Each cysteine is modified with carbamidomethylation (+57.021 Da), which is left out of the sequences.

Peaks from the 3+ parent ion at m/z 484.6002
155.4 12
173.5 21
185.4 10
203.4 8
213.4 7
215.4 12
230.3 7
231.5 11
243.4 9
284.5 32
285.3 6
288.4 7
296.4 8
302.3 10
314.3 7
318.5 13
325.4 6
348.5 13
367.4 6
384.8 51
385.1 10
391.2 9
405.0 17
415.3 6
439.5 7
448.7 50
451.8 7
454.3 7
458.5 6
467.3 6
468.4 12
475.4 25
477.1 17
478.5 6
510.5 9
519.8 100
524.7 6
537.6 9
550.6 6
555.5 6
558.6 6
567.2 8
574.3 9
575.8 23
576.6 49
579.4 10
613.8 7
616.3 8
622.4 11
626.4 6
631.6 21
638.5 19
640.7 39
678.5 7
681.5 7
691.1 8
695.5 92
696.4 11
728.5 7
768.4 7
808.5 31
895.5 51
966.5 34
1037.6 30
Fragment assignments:
475.4,y4+
638.5,y5+
695.5,y6+
348.5,y6++
808.5,y7+
405.0,y7++
895.5,y8+
448.7,y8++
966.5,y9+
1037.6,y10+
575.8,y11++
640.7,y12++
691.1,y13++
302.3,b3+
415.3,b4+
678.5,y6-NH3+
510.5,y10-H2O++
631.6,y12-H2O++
626.4,b7-H2O+
696.4,y6+ 13C
Shortlist:
1. ATELAASLGYTKAR: near certain, 99%
Mass error: +0.5 ppm
Intensity explained: 46%
From protein: Thiosulfate:glutathione sulfurtransferase (TSTD1, A0ABM5F3E9)
Species: Pogona vitticeps
Neutral mass: 1450.779 Da

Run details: This one is from Pogona vitticeps. The digesting enzyme was trypsin. Instrument for these spectra: Orbitrap Fusion Lumos. Expect fragment mass errors of up to 0.5 m/z.